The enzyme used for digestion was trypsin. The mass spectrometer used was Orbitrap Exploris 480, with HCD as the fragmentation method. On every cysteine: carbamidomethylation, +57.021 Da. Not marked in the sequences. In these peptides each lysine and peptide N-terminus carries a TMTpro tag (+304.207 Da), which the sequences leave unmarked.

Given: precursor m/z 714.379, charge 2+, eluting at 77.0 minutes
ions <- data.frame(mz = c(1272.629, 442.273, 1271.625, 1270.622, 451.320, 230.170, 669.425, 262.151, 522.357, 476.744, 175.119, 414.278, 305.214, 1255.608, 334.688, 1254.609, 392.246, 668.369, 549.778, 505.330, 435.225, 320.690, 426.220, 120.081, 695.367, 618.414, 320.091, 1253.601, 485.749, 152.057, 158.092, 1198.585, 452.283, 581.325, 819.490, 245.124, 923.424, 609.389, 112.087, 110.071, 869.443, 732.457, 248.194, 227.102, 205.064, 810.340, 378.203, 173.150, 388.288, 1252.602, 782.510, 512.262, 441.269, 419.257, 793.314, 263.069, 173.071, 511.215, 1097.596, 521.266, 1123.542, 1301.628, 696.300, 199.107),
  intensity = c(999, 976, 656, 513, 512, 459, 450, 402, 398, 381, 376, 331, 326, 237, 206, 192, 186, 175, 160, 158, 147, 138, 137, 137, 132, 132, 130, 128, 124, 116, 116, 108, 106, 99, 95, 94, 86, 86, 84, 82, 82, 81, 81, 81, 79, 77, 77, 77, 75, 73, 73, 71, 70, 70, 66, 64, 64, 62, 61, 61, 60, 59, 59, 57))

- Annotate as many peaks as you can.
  {"262.151": "y2", "175.119": "y1", "305.214": "intact tag", "392.246": "b1", "505.330": "b2", "618.414": "b3", "158.092": "y1-NH3", "819.490": "b5", "245.124": "y2-NH3", "923.424": "y8", "112.087": "R-NH3 immonium", "732.457": "b4", "810.340": "y7", "793.314": "y7-NH3", "696.300": "y6"}

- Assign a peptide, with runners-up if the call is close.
  1. SIINSMSESR (confidence 99%)
Further peaks fit a co-eluting peptide: HPESNTAGM[Oxidation]DIFAK, 3+, precursor 714.71. Ions: y1 451.320, y2 522.357, b3 668.369, y3 669.425, y4 782.510, b5 869.443